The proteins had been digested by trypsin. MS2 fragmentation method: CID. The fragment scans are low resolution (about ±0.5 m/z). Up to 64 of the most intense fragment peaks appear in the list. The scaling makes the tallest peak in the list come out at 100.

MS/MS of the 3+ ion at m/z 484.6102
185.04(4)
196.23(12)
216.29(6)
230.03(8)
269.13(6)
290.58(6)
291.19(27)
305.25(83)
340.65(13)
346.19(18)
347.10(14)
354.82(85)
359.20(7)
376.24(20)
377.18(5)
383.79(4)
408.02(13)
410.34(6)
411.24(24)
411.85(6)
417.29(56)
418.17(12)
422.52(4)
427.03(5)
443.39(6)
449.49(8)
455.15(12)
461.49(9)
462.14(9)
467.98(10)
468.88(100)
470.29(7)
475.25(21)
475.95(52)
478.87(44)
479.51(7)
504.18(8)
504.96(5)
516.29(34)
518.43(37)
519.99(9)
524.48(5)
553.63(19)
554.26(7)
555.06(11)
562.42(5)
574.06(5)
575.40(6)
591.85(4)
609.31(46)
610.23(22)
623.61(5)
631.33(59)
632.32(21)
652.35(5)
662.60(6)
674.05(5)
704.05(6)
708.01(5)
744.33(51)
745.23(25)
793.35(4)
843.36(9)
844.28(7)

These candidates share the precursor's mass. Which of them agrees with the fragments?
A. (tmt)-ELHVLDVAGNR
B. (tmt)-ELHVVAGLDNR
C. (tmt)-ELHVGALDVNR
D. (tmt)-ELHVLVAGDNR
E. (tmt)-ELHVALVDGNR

A

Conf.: high
Fragment matches: 468.88 -> b6++, 354.82 -> b4++, 305.25 -> b3++, 631.33 -> y6, 417.29 -> y4, 744.33 -> y7, 609.31 -> b3, 478.87 -> prec-H2O+++, 518.43 -> b7++, 516.29 -> y5, 745.23 -> y7 13C, 411.24 -> b5++, 610.23 -> b3 13C, 632.32 -> y6 13C, 346.19 -> y3, 418.17 -> y4 13C, 843.36 -> y8, 359.20 -> b1